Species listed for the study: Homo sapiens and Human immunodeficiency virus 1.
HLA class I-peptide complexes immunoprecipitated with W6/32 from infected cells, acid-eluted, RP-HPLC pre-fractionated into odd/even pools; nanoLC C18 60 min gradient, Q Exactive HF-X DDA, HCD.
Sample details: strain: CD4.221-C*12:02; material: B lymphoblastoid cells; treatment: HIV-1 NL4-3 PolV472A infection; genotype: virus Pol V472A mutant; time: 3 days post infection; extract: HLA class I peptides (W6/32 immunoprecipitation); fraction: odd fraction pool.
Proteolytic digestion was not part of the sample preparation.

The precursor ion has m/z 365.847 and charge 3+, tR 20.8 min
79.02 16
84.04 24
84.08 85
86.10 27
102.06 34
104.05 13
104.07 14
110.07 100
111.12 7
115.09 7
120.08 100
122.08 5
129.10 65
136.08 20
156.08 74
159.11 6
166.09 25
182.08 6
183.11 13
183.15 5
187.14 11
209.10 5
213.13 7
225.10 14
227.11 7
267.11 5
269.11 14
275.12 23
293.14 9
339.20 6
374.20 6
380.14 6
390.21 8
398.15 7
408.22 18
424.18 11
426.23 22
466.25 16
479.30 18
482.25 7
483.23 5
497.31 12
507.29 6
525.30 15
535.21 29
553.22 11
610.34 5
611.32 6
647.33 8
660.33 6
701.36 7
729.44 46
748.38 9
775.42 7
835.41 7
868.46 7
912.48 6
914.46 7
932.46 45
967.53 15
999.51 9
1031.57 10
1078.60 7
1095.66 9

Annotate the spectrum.
H immonium = 110.07 | K-NH3 immonium = 84.08 | y1 = 156.08 | a1 = 102.06 | y4-H2O = 535.21 | E-H2O immonium = 84.04 | y2-H2O = 275.12 | b4-H2O = 426.23 | b5-H2O = 525.30 | M immonium = 104.05 | y3 = 424.18 | y4 = 553.22 | y2 = 293.14 | EMH internal = 398.15 | EMH-H2O internal = 380.14 | b3-H2O = 339.20

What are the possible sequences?
EVKSVEMHH 99%

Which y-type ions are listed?
y1, y2, y3 and y4.